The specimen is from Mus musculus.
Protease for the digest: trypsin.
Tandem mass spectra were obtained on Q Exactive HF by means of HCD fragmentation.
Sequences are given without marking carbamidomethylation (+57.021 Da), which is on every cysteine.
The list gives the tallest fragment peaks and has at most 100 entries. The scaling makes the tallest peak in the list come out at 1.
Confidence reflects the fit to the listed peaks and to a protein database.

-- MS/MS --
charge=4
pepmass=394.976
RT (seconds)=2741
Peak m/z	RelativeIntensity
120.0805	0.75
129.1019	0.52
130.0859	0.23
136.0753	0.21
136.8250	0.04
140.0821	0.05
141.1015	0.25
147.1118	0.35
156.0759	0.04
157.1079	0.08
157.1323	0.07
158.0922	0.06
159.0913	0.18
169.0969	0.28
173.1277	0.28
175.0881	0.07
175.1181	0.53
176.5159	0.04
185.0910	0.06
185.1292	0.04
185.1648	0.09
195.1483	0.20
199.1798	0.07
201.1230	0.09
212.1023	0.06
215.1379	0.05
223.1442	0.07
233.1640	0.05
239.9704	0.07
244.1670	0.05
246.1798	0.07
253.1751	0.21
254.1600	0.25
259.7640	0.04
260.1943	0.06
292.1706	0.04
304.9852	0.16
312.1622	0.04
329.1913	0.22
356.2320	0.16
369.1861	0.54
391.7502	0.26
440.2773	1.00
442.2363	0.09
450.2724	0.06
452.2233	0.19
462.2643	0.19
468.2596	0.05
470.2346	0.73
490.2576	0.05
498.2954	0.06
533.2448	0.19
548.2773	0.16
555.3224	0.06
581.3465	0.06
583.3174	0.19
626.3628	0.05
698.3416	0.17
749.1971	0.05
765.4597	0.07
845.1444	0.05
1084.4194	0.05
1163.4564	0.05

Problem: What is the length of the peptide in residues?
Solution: It contains 14 residues.

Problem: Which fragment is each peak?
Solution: 141.10 internal-PA-28; 157.11 y1-18; 157.13 internal-AL-28; 158.09 y1-17; 169.10 internal-PA; 175.12 y1; 185.13 internal-AL; 215.14 internal-TL; 254.16 b2; 312.16 y3-17; 329.19 y3; 356.23 y6^2; 369.19 b3; 391.75 y7^2; 440.28 y8^2; 442.24 a4; 452.22 b4-18; 468.26 b13^3; 470.23 b4; 490.26 b9^2; 555.32 a5; 581.35 y5-17; 583.32 b5; 698.34 b6

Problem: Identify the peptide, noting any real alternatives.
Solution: RPDTLDPALLRPGR - 99%

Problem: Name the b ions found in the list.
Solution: b2, b3, b4, b5, b6, b9 and b13.

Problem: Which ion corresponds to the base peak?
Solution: Assignment for m/z 440.2773: y8^2, i.e. the last 8 residues (PALLRPGR), charge 2+.

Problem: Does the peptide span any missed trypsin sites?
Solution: The peptide contains none.